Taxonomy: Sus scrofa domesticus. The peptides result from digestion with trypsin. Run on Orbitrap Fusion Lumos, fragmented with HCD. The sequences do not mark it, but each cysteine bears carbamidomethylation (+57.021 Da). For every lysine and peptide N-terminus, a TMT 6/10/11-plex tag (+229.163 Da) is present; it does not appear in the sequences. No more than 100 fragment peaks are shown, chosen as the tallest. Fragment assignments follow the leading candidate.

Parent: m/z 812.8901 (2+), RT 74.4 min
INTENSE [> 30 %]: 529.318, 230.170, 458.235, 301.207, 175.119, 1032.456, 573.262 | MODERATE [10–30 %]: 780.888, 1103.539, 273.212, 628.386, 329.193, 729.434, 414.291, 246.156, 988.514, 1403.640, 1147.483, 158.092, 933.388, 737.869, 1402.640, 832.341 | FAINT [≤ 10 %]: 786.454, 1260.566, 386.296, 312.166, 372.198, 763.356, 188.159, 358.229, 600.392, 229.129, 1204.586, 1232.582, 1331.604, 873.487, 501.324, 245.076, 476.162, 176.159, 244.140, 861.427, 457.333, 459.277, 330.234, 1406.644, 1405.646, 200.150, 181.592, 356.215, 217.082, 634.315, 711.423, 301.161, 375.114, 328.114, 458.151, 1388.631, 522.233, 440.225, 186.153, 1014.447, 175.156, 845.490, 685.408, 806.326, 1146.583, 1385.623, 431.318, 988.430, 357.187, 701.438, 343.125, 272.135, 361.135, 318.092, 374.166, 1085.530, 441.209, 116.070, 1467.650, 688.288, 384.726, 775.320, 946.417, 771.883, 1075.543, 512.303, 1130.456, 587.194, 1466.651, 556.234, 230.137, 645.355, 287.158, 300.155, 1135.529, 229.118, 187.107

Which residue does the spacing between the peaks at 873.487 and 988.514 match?
Delta = 115.027; match: aspartate (D) (residue mass 115.027).

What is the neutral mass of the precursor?
Evaluating 2 × (m/z − 1.00728) gives 1623.766 Da.

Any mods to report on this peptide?
Yep: oxidation on M11.

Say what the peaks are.
175.12 -> y(1), 246.16 -> y(2), 522.23 -> y(4), 301.21 -> b(1), 414.29 -> b(2), 529.32 -> b(3), 628.39 -> b(4), 729.43 -> b(5), 786.45 -> b(6), 873.49 -> b(7), 988.51 -> b(8), 1103.54 -> b(9), 1232.58 -> b(10), 158.09 -> y(1)-NH3, 229.13 -> y(2)-NH3, 329.19 -> y(3)-CH4SO, 458.24 -> y(4)-CH4SO, 573.26 -> y(5)-CH4SO, 688.29 -> y(6)-CH4SO, 775.32 -> y(7)-CH4SO, 832.34 -> y(8)-CH4SO, 933.39 -> y(9)-CH4SO, 1032.46 -> y(10)-CH4SO, 1147.48 -> y(11)-CH4SO, 1260.57 -> y(12)-CH4SO, 711.42 -> b(5)-H2O, 1085.53 -> b(9)-H2O, 273.21 -> a(1), 386.30 -> a(2), 501.32 -> a(3), 600.39 -> a(4), 701.44 -> a(5), 845.49 -> a(7), 1075.54 -> a(9), 1204.59 -> a(10), 780.89 -> prec-CH4SO²⁺, 318.09 -> int SDD, 361.14 -> int TGSD, 375.11 -> int GSDD, 230.17 -> intact tag

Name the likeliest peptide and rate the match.
ALDVTGSDDEM[+15.9949]AR
P(correct): 0.99
Apparently also in the isolation window: QTWTDEGSVSER [z=2] - 459.28 -> b(2), 634.32 -> y(6), 645.36 -> b(3), 763.36 -> y(7), 861.43 -> b(5)